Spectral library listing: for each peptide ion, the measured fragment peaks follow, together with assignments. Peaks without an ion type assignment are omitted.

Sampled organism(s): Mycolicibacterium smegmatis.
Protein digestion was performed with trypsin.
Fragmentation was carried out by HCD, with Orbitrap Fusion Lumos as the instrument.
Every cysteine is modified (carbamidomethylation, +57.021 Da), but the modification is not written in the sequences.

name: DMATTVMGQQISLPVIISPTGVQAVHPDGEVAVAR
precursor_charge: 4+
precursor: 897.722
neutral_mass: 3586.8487
mz: [169.1327, 175.1181, 197.1275, 201.1221, 219.0787, 247.0736, 310.2113, 318.1105, 397.2433, 419.1585, 423.2946, 483.2562, 502.1944, 510.3277, 525.7633, 554.2921, 601.2622, 619.2723, 666.3422, 674.8489, 701.3917, 732.3035, 752.8919, 753.3939, 851.9434, 895.4593, 913.4700, 952.0010, 1008.5422, 1050.5271, 1106.6030, 1149.5961, 1176.5259, 1220.6378, 1245.5609, 1348.6807, 1702.8782]
h: [263, 50, 484, 51, 158, 148, 359, 134, 72, 103, 128, 55, 125, 77, 69, 69, 221, 149, 72, 82, 247, 109, 109, 122, 954, 999, 749, 599, 330, 578, 750, 158, 105, 138, 76, 125, 109]
ann: ["int. PV-CO", "y1+", "int. PV", "int. TV", "a2+", "b2+", "int. LPV", "b3+", "int. SLPV", "b4+", "int. LPVI", "y14+++", "b5-H2O+", "int. PVIIS", "y10++", "int. PTGVQA", "b6-H2O+", "b6+", "y13-NH3++", "y13++", "y7+", "b7-H2O+", "y15++", "y15++ iso1", "y17++", "y18++", "y9+", "y19++", "y20++", "y10+", "y22++", "y11+", "b11+", "y12+", "b12-H2O+", "y13+", "y17+"]
P(correct): 0.99

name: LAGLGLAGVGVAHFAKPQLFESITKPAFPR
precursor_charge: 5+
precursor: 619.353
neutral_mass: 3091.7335
mz: [157.1329, 171.1120, 185.1276, 228.1333, 230.1488, 242.1489, 294.1676, 299.1703, 384.2593, 412.2538, 465.2806, 490.2749, 508.7969, 544.3010, 544.6358, 587.3279, 781.0957, 833.1255, 856.8043, 913.5059, 989.0468, 1016.5850, 1057.5767, 1093.0934, 1145.6252, 1171.1356, 1292.6912, 1405.7751, 1630.8909]
h: [521, 199, 405, 264, 96, 571, 267, 197, 270, 112, 39, 49, 88, 76, 101, 895, 662, 872, 999, 433, 144, 121, 133, 111, 74, 43, 84, 32, 43]
ann: ["a2+", "int. GL", "b2+", "int. GLG", "int. TK", "b3+", "y5++", "int. AGLG", "a5+", "b5+", "y8++", "y4+", "y9++", "y14+++", "y14+++ iso1", "y5+", "y21+++", "y23+++", "y24+++", "y26+++", "y17++", "y9+", "y18++", "y19++", "y10+", "y21++", "y11+", "y12+", "y14+"]
P(correct): 0.99

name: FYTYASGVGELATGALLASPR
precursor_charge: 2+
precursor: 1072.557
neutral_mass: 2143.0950
mz: [272.1705, 283.1430, 311.1380, 359.2026, 394.1744, 412.1850, 430.2388, 543.3239, 727.4432, 784.4639, 885.5085, 956.5472, 1069.6281, 1198.6693, 1255.6930, 1411.7830, 1498.8124, 1569.8483]
h: [210, 199, 125, 337, 212, 173, 232, 175, 100, 240, 282, 425, 313, 105, 999, 200, 303, 148]
ann: ["y2+", "a2+", "b2+", "y3+", "b3-H2O+", "b3+", "y4+", "y5+", "y7+", "y8+", "y9+", "y10+", "y11+", "y12+", "y13+", "y15+", "y16+", "y17+"]
P(correct): 0.99